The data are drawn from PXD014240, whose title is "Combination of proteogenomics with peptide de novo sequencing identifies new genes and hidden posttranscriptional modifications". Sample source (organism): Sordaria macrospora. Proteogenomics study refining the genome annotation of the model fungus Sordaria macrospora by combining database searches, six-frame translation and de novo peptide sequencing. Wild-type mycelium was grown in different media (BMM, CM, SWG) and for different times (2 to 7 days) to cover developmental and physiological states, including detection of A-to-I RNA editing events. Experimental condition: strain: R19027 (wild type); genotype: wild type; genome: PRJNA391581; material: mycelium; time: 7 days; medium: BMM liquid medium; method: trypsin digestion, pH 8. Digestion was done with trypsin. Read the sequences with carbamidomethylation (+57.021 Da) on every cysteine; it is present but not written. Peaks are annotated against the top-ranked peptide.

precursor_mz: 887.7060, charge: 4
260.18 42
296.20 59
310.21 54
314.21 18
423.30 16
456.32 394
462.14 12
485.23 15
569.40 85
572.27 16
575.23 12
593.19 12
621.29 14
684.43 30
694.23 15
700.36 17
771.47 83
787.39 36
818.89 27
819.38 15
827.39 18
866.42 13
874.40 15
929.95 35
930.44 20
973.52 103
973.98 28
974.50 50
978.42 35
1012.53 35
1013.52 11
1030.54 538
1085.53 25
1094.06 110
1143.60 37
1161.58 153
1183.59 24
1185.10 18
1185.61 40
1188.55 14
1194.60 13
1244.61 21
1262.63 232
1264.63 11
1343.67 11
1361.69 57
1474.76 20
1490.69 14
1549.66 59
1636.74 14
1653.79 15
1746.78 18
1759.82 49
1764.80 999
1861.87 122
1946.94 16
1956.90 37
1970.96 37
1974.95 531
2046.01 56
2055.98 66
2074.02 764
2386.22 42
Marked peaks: y4 at 456.32 | y5 +L at 569.40 | y6 +D at 684.43 | y7 +S at 771.47 | y9 +SD at 973.52 | y10 +G at 1030.54 | y11 +M at 1161.58 | y12 +T at 1262.63 | y13 +V at 1361.69 | y14 +L at 1474.76 | b8 at 700.36 | b9 +S at 787.39 | b13 at 1183.59 | b17 at 1636.74 | b17^2 at 818.89 | b18 +Q at 1764.80 | b19 +P at 1861.87 | b19^3 at 621.29 | b20 +L at 1974.95 | b21 +V at 2074.02 | b22^2 +L at 1094.06 | b23^2 +V at 1143.60 | y10-H2O at 1012.53 | y10-NH3 at 1013.52 | y12-H2O at 1244.61 | y13-H2O at 1343.67 | b18-H2O at 1746.78 | b18-NH3^2 at 874.40 | b21-H2O at 2055.98 | b22-NH3^2 at 1085.53 | b24-H2O^2 at 1185.10 | b24-NH3^2 at 1185.61 | a20 at 1946.94 | a21 at 2046.01 | LVT-H2O internal at 296.20 | PLV internal at 310.21 | LVT internal at 314.21 | PLVL internal at 423.30 | PSSGGV internal at 485.23
Peptide call: SKPSSGGVSPAEVHNSDQPLVLVTMGSDSDLPVLK (0.99)
Modifications: none | Chemical formula: C152H251N41O54S | Calculated mass: 3546.7876 Da | Explained intensity: 89% | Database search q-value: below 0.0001 | Taxon: Sordaria macrospora | Observed mass: 3546.795 Da